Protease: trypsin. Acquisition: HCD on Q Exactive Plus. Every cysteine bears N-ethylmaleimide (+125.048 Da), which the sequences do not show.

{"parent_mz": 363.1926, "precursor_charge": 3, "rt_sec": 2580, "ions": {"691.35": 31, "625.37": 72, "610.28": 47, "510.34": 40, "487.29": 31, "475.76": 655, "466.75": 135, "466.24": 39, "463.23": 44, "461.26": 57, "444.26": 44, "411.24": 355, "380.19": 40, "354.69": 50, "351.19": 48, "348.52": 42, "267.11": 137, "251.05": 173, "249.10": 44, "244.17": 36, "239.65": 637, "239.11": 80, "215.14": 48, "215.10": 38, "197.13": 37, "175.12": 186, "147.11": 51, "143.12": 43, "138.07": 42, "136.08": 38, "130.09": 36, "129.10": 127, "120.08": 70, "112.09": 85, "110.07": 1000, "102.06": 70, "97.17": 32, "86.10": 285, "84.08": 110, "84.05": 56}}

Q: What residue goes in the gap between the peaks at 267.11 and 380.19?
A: The interval measures 113.08 and matches leucine or isoleucine (L/I), residue mass 113.08.

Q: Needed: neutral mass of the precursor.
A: 1086.556 Da, found by subtracting 1.00728 from the m/z and multiplying the difference by 3.

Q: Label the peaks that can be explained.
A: 84.05 [E-18 immonium], 86.10 [L/I immonium], 102.06 [E immonium], 110.07 [H immonium], 112.09 [R-17 immonium], 120.08 [F immonium], 175.12 [y1], 197.13 [internal-LT-18], 215.14 [internal-LT], 239.11 [a2], 239.65 [y3^2], 249.10 [b2-18], 267.11 [b2], 354.69 [y5^2], 380.19 [b3], 411.24 [y6^2], 461.26 [y3-17], 463.23 [b4-18], 466.75 [y7-18^2], 475.76 [y7^2], 610.28 [b5], 691.35 [y5-17]

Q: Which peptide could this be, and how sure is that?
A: HELTEFRR
Confidence: 0.99

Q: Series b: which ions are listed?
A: b2, b3 and b5.

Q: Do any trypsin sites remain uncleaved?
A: Cleavage did not occur after R7; the total is 1.

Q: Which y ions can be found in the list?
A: y1, y3, y5, y6 and y7.

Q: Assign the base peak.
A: Assignment for m/z 110.07: H immonium, i.e. the immonium ion of histidine.